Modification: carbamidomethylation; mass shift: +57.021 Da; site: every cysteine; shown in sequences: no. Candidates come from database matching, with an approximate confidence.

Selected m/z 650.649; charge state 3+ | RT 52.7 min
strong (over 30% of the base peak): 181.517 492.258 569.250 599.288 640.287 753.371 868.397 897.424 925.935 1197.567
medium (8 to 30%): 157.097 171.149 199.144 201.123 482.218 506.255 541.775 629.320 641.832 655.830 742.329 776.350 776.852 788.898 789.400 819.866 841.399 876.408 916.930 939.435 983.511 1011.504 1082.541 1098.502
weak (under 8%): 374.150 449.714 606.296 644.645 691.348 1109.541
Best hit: VGGCVRPDGIADLASCFR
How sure: 0.99
Close rivals: -
PTMs: only the fixed ones | Chemical formula: C81H132N26O26S2 | Calculated monoisotopic mass: 1948.9248 Da | Share of listed intensity explained: 77% | Backbone bonds with an ion: 12 of 17 | Neutral mass: 1948.925 Da
Marked peaks: 157.10 b2, 374.15 b4, 449.71 b9^2, 482.22 y3, 506.26 b10^2, 541.78 b11^2, 569.25 y4, 599.29 b12^2, 629.32 b6, 640.29 y5, 644.65 parent-H2O^3, 655.83 b13^2, 691.35 b14^2, 753.37 y6, 788.90 y14^2, 789.40 y14^2 iso1, 841.40 b8, 868.40 y7, 897.42 y16^2, 916.93 y17-H2O^2, 925.94 y17^2, 939.44 y8, 983.51 a10, 1011.50 b10, 1082.54 b11, 1109.54 y10, 1197.57 b12

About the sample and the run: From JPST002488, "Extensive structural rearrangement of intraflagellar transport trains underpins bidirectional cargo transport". Taxonomy: Chlamydomonas reinhardtii. Protein cleavage by trypsin. Instrument used: Orbitrap Eclipse.